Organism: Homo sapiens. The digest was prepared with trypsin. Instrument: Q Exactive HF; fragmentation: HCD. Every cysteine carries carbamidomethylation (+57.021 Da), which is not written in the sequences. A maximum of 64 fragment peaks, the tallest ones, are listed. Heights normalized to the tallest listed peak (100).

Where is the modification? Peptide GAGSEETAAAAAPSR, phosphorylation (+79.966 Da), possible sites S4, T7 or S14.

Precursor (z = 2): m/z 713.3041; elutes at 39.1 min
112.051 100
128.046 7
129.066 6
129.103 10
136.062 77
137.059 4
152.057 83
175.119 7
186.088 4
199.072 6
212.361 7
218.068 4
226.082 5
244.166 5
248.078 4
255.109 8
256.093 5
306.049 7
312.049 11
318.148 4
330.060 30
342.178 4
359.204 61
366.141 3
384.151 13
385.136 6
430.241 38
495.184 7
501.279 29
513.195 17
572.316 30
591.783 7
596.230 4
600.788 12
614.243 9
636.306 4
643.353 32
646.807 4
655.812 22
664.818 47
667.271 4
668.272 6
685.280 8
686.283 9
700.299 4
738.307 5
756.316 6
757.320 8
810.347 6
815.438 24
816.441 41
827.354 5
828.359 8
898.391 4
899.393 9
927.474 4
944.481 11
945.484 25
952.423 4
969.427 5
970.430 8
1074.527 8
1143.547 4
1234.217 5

The ions y(9) at 815.438 and y(10) at 944.481 fit S4 and not T7. Supporting ion data: y(3) at 359.204, y(4) at 430.241 and y(7) at 643.353. Fit: S4, not S14. So it is S4: GAGS(ph)EETAAAAAPSR.

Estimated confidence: near certain, 99%
Assigned peaks:
mz,ion
359.204,y(3)
430.241,y(4)
643.353,y(7)
572.316,y(6)
501.279,y(5)
815.438,y(9)
513.195,b(6)-H3PO4
384.151,b(5)-H3PO4
944.481,y(10)
614.243,b(7)-H3PO4
685.280,b(8)-H3PO4
255.109,b(4)-H3PO4
175.119,y(1)
756.316,b(9)-H3PO4
129.066,b(2)
969.427,b(12)-H3PO4
827.354,b(10)-H3PO4
342.178,y(3)-NH3
186.088,b(3)
898.391,b(11)-H3PO4